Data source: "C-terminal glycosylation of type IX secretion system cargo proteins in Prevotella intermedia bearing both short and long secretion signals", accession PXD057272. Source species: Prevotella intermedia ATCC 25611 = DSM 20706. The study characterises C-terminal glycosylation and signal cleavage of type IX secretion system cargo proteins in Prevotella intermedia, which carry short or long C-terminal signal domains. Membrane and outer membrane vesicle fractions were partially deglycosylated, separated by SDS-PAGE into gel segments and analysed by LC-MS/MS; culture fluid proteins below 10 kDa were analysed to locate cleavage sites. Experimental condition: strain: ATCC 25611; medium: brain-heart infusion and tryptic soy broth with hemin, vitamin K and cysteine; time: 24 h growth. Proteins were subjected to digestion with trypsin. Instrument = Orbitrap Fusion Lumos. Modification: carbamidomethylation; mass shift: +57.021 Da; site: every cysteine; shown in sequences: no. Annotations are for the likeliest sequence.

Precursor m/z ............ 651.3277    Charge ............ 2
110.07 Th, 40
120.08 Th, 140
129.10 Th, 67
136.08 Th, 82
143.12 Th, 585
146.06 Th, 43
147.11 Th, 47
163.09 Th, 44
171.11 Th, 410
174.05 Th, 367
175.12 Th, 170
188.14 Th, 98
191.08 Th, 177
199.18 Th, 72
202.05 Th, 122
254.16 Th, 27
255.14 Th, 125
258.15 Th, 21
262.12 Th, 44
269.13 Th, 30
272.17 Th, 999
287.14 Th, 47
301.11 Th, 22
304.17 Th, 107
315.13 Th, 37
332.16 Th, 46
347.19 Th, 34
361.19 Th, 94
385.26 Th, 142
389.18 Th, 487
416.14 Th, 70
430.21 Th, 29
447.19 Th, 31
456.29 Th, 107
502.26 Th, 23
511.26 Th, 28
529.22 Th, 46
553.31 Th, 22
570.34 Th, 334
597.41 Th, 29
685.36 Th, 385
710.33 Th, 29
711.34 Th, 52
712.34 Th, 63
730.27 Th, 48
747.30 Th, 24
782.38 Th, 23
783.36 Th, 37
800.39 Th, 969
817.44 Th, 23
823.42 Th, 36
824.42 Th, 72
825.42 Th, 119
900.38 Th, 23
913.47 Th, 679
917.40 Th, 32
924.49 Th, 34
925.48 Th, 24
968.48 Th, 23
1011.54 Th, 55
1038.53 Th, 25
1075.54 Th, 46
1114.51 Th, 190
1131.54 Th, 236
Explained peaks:
143.12: a2
171.11: b2
175.12: y1
254.16: y2-H2O
255.14: y2-NH3
272.17: y2
301.11: DNA internal
304.17: LW[Dioxidation]-CO internal
332.16: LW[Dioxidation] internal
361.19: a3
385.26: y3
389.18: b3
416.14: DDNA internal
447.19: W[Dioxidation]LD internal
456.29: y4
502.26: b4
553.31: y5-NH3
570.34: y5
685.36: y6
782.38: y7-H2O
783.36: y7-NH3
800.39: y7
900.38: b8-NH3
913.47: y8
917.40: b8
1114.51: y9-NH3
1131.54: y9
Likeliest peptide: GLW[Dioxidation]LDDNAIPR, 90%
Modifications: dioxidation on W3; Share of listed intensity explained: 73%; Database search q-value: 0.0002; Source protein: Aminomethyltransferase (gcvT, A0A246ET92); Precursor neutral mass: 1300.641 Da; Residues the ladder does not order: G1-L2